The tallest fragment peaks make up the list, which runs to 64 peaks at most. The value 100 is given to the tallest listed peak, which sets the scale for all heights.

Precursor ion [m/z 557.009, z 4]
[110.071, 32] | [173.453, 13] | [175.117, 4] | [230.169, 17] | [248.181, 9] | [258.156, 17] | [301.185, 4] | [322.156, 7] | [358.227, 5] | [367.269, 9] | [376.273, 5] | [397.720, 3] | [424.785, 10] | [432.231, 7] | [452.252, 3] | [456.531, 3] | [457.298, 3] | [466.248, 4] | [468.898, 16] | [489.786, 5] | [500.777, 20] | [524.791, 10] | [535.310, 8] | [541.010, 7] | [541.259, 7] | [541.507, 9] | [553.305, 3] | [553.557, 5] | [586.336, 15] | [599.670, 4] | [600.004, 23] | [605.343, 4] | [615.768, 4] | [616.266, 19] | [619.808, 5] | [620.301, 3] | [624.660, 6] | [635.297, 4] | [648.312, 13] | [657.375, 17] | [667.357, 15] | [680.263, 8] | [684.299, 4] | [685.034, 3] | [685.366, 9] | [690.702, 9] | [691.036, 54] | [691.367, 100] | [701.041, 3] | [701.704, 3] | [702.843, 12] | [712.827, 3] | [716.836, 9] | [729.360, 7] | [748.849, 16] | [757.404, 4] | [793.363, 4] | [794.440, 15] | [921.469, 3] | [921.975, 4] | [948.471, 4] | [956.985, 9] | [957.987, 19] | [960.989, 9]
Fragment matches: 175.117 [y1 +R]; 322.156 [y2 +M(ox)]; 680.263 [y5 +NED]; 793.363 [y6 +I]; 358.227 [b1 +(tmt)-Q]; 457.298 [b2 +V]; 586.336 [b3 +E]; 657.375 [b4 +A]; 794.440 [b5 +H]; 397.720 [b5(2+)]; 466.248 [b6(2+) +H]; 619.808 [b8(2+) +FC(cam)]; 648.312 [b9(2+) +G]; 716.836 [b10(2+) +H]; 635.297 [b14(3+)]; 684.299 [b15(3+) +M(ox)]; 258.156 [y2-CH4SO]; 616.266 [y5-CH4SO]; 541.010 [precursor-CH4SO(4+)]; 110.071 [imm(H)]; 230.169 [tag ion]; 541.259 [precursor-CH4SO(4+) iso1]; 541.507 [precursor-CH4SO(4+) iso2]
Match: (tmt)-QVEAHHFC(cam)GHINEDM(ox)R
Reliability: 99%
Alternatives: none in contention
Modifications: a TMT 6/10/11-plex tag on the N-terminus, carbamidomethylation on C8 and oxidation on M15
Elemental formula: C90[13C]4H142N29[15N]O29S2
Calculated monoisotopic mass: 2224.0105 Da
Explained intensity: 33%
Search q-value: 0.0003
Protein match: Oil body-associated protein 1A (OBAP1A, Q9ZVY7)
Species: Arabidopsis thaliana
Observed mass: 2224.007 Da

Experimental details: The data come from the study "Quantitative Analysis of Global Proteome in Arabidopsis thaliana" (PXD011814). Taxon: Arabidopsis thaliana. Quantitative proteomics of Arabidopsis thaliana seedlings comparing the gr1 mutant with wild type. Samples were TMT 6-plex labelled, pooled and fractionated by high pH reverse-phase HPLC, so each run is one fraction of the mixed sample. Sample conditions: material: seedling. Proteins were proteolysed with trypsin. These are HCD spectra acquired on Q Exactive.